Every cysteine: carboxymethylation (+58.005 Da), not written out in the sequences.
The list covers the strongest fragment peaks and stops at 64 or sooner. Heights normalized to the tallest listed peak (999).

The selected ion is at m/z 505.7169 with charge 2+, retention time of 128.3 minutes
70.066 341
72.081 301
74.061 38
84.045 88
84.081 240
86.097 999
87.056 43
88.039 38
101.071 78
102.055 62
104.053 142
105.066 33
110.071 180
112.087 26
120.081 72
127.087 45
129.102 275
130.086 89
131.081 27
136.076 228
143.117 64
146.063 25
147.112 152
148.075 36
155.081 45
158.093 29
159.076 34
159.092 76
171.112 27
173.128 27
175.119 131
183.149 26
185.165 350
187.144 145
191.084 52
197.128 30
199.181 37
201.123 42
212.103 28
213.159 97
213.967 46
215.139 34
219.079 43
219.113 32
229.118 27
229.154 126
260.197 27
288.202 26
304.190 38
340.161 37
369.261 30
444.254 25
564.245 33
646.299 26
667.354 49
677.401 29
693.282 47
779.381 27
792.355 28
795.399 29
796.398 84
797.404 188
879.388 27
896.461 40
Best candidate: MSVEEVCR, probability 0.90
PTMs: only the fixed ones
Formula: C39H67N11O16S2
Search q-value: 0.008
Precursor neutral mass: 1009.419 Da
What each peak is: 72.081 [imm. V], 104.053 [imm. M], 175.119 [y1], 84.045 [imm. E-H2O], 102.055 [imm. E], 191.084 [a2], 693.282 [y5], 219.079 [b2], 564.245 [y4], 158.093 [y1-NH3], 792.355 [y6], 879.388 [y7], 112.087 [imm. R-NH3]

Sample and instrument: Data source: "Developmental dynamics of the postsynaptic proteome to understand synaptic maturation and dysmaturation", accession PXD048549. The study covers Callithrix jacchus and Mus musculus. Sample details: health: normal; time: adult; extract: postsynaptic density fraction. Cleavage enzyme: trypsin. Mass spectrometer Q Exactive HF-X, fragmentation HCD.